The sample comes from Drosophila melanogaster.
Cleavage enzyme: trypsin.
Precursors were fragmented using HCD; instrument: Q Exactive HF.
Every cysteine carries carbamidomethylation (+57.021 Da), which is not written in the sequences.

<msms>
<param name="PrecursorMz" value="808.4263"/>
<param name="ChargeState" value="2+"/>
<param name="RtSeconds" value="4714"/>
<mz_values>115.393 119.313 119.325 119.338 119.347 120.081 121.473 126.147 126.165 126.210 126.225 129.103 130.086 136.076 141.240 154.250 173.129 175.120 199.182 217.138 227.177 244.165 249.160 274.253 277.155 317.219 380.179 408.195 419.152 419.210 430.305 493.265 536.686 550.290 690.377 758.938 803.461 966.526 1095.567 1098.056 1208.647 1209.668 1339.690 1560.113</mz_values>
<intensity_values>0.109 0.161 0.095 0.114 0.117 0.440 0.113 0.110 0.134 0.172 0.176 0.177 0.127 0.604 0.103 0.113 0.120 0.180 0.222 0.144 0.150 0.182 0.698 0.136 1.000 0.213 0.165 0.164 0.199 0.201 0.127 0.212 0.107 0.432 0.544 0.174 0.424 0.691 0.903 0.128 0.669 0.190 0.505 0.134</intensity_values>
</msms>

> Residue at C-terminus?
Arginine (R)

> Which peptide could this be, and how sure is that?
LYMIEYLSSELVR
Confidence: 99%

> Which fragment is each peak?
  136.076 imm(Y)
  175.120 y1
  249.160 a2
  277.155 b2
  408.195 b3
  690.377 y6
  803.461 y7
  966.526 y8
  1095.567 y9
  1208.647 y10
  1339.690 y11